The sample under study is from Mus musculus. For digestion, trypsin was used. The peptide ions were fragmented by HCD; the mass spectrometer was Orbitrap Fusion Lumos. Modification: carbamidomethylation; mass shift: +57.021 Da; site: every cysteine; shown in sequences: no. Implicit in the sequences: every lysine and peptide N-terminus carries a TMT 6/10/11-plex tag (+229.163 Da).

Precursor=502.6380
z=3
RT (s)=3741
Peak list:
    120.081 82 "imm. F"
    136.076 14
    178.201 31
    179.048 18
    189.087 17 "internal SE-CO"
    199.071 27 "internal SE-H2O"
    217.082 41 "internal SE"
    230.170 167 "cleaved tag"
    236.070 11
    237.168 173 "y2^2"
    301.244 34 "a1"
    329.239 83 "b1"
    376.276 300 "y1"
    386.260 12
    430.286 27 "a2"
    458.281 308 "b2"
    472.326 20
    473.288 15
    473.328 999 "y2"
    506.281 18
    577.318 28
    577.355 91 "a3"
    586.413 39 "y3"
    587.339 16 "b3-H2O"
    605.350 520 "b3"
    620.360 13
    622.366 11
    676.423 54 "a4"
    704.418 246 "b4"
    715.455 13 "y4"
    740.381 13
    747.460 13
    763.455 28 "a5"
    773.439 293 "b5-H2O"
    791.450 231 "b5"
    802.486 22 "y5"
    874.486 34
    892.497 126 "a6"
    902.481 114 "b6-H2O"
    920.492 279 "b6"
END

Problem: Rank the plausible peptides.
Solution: VEFVSELPK (99%)